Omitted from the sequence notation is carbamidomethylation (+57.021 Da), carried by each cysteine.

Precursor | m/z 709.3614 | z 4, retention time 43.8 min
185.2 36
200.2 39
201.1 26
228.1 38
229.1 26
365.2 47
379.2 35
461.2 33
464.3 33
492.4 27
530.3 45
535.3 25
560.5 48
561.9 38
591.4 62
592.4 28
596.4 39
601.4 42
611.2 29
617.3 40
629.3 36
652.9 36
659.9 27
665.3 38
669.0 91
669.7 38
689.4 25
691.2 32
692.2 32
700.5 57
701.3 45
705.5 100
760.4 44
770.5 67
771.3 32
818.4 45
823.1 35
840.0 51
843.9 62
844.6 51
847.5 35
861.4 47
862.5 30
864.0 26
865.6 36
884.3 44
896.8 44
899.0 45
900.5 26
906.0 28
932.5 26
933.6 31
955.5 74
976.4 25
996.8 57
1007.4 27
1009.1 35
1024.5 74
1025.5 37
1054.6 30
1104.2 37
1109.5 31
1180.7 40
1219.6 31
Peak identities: b3 at 379.2; y4 at 461.2; b4 at 492.4; b5 at 591.4; b5 M+1 at 592.4; y6 at 689.4; y7 at 760.4; y14++ at 770.5; b7 at 818.4; y15++ at 843.9; y8 at 861.4; y8 M+1 at 862.5; b16++ at 906.0; b8 at 933.6; y9-NH3 at 1007.4; y18++ at 1009.1; y9 at 1024.5; y9 M+1 at 1025.5; y11 at 1180.7
Best match: KHILVINDSQFDDEGVYTAEVEGKK
Estimated confidence: 99%
Next best: none found
Mods: none
Calculated monoisotopic mass: 2833.4134 Da
Precursor mass error: +1.1 ppm
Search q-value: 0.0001
Protein: Titin (TTN, Q8WZ42)
Position in protein: 12465-12489
Neutral mass: 2833.416 Da

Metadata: Material from Homo sapiens was analysed. Conditions of this sample: material: skeletal muscle biopsy; clinical group: healthy (no neuromuscular disorder); extract: whole tissue protein lysate, tryptic digest. The protease here was trypsin. Mass spectrometer Orbitrap Fusion Lumos, fragmentation HCD. Fragment masses are of low resolution, good to about 0.5 m/z.